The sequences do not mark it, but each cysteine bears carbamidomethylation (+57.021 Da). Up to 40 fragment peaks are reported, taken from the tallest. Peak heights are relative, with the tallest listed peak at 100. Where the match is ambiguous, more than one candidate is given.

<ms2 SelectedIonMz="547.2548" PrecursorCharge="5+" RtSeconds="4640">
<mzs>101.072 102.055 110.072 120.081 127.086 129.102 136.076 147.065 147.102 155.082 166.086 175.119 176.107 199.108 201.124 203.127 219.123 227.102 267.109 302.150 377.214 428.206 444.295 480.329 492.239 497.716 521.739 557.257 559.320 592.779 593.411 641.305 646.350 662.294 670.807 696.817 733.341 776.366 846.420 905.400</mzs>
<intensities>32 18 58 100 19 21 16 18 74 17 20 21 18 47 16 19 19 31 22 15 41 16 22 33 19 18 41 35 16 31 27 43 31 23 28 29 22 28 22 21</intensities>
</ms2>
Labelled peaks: y1 +R at 175.119 | y3 +TT at 377.214 | y4 +D at 492.239 | y6 +HF at 776.366 | y7 +E at 905.400 | y8^2 +H at 521.739 | y9^2 +A at 557.257 | y10^2 +A at 592.779 | y11^2 +P at 641.305 | b2 +PE at 227.102 | b9^2 at 497.716 | b12^2 +ITD at 662.294 | y12-NH3^2 at 696.817 | a2 at 199.108 | internal GP-CO at 127.086 | internal GP at 155.082 | internal EH at 267.109 | internal GPF at 302.150 | immonium Q at 101.072 | immonium E at 102.055 | immonium H at 110.072 | immonium F at 120.081
Possible identities:
#1 PEGPFEAEHITDQPAAHEHFDTTR (prob. 99%)
Elemental formula: C119H170N34O41
Calculated mass: 2731.2263 Da
Error: +4.1 ppm
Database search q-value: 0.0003
Protein match: Uncharacterized protein (CHLRE_12g545850v5, A8IY81)
Protein's organism: Chlamydomonas reinhardtii
Measured neutral mass: 2731.238 Da

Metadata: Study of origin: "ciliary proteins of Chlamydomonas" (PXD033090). Derived from Chlamydomonas reinhardtii. Sample details: strain: 21gr (CC-1690, mt+); genotype: wild type; material: cilia. Protein digestion was performed with trypsin. Acquisition details: instrument Q Exactive HF, fragmentation HCD.